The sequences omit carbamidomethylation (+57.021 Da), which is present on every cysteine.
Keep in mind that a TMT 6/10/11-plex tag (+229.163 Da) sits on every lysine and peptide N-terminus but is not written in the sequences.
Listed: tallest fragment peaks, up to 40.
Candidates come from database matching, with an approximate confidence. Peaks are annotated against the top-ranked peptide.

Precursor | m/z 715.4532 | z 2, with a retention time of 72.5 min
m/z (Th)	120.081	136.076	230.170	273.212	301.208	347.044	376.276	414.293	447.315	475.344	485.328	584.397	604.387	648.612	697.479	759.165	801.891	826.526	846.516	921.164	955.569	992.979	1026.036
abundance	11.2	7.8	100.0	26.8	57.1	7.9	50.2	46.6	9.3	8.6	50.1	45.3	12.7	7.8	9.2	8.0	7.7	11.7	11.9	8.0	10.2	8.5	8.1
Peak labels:
376.276: y1
475.344: y2
604.387: y3
846.516: y5
301.208: b1
414.293: b2
485.328: b3
584.397: b4
697.479: b5
826.526: b6
955.569: b7
273.212: a1
230.170: tag ion
Candidate: ALAVLEEVK [99%]
Modified residues: only the fixed ones
Calculated mass: 1428.8958 Da
Mass error: -2.7 ppm
Explained intensity: 84%
Bond coverage: 8 of 8
Protein match: Chaperonin-containing TCP1, subunit 6A (zeta 1) (cct6a, Q7ZYX4)
Position in protein: 130-138
Stretches of unproven order: none

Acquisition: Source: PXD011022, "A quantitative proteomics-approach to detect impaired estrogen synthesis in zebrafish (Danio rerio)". The sample material stems from Danio rerio. Conditions of this sample: material: testis; time: 21 days exposure. Proteins were subjected to digestion with trypsin. The instrument was Q Exactive.